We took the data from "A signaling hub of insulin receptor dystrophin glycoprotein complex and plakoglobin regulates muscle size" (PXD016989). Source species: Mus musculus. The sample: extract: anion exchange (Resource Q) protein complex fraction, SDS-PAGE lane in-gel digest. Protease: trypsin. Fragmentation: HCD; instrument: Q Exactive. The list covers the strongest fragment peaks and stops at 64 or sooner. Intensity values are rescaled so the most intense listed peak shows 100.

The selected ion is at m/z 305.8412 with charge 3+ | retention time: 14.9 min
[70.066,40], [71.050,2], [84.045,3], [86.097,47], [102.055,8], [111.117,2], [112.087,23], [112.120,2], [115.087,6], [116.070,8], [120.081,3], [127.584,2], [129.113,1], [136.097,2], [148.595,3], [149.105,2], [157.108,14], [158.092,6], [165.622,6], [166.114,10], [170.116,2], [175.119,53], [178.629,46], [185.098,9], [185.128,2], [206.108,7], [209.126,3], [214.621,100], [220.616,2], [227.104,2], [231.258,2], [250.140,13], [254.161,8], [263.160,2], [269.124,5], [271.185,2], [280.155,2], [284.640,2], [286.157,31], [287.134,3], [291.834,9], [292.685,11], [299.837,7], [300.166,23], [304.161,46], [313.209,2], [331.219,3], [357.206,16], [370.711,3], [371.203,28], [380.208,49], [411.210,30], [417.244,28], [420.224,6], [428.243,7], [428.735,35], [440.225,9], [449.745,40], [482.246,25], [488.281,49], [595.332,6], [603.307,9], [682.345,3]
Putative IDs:
1. RRDALER	very strong, 99%
Modifications: none
Calculated mass: 914.5046 Da
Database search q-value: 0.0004
Taxon: Mus musculus
Precursor neutral mass: 914.502 Da
Residues the ladder does not order: none
Fragment annotation: y1+ (175.12); y2+ (304.16); y3+ (417.24); y3++ (209.13); y4+ (488.28); y5+ (603.31); y6++ (380.21); b2+ (313.21); b2++ (157.11); b3++ (214.62); b4++ (250.14); b6++ (371.20); y1-NH3+ (158.09); y2-NH3+ (287.13); b2-NH3++ (148.60); b3-NH3+ (411.21); b3-NH3++ (206.11); b4-NH3+ (482.25); b5-NH3+ (595.33); a1+ (129.11); precursor-H2O+++ (299.84); precursor-NH3+++ (300.17); internal AL (185.13); imm(E-H2O) (84.05); imm(L/I) (86.10); imm(E) (102.06); imm(R-NH3) (112.09)